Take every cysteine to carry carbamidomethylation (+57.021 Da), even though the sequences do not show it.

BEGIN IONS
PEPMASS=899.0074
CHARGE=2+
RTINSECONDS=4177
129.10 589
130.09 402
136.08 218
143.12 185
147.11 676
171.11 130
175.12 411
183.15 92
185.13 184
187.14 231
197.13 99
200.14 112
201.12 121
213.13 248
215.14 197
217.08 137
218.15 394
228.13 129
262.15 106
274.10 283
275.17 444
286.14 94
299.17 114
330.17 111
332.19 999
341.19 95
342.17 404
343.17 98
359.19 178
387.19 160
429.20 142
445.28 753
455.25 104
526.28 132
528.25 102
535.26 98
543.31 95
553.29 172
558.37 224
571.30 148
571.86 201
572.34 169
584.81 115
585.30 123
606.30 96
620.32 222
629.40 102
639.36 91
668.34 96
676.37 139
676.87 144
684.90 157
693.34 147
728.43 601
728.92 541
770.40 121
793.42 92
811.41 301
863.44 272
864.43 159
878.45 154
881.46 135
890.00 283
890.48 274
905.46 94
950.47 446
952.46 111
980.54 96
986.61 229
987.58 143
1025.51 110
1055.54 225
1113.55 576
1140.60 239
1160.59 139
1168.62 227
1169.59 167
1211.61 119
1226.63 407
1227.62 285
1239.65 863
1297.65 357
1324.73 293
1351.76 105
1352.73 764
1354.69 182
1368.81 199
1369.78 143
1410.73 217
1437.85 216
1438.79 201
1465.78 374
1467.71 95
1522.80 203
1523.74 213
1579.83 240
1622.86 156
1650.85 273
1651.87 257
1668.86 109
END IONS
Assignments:
m/z 147.11: y1
m/z 218.15: y2
m/z 275.17: y3
m/z 332.19: y4
m/z 445.28: y5
m/z 558.37: y6
m/z 629.40: y7
m/z 986.61: y10
m/z 571.86: y11 2+
m/z 1368.81: y13
m/z 684.90: y13 2+
m/z 728.43: y14 2+
m/z 213.13: b2
m/z 342.17: b3
m/z 429.20: b4
m/z 811.41: b7
m/z 1055.54: b9
m/z 1168.62: b10
m/z 584.81: b10 2+
m/z 1239.65: b11
m/z 620.32: b11 2+
m/z 1352.73: b12
m/z 676.87: b12 2+
m/z 1579.83: b15
m/z 129.10: y1-H2O
m/z 130.09: y1-NH3
m/z 200.14: y2-H2O
m/z 201.12: y2-NH3
m/z 1351.76: y13-NH3
m/z 1437.85: y14-H2O
m/z 1438.79: y14-NH3
m/z 668.34: b12-NH3 2+
m/z 185.13: a2
m/z 1324.73: a12
m/z 890.00: prec-H2O 2+
m/z 890.48: prec-NH3 2+
m/z 143.12: int(LG-CO)
m/z 171.11: int(LG)
m/z 217.08: int(ES)
m/z 228.13: int(LGG)
m/z 299.17: int(LGGA)
Best hit: [+27.9949]-ALESPERPFLAILGGAK (0.85)
Molecular formula: C82H133N21O24
Mass error: +9.5 ppm
Matched intensity: 53%
Backbone bonds with an ion: 13 of 16
Organism: Homo sapiens

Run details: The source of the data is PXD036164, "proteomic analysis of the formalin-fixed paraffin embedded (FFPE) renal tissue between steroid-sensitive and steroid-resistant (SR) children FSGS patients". The sample was taken from Homo sapiens. Sample details: material: kidney biopsy, formalin-fixed paraffin-embedded; clinical group: focal segmental glomerulosclerosis (children). Cleaved with trypsin. Instrument: Q Exactive HF; fragmentation: HCD.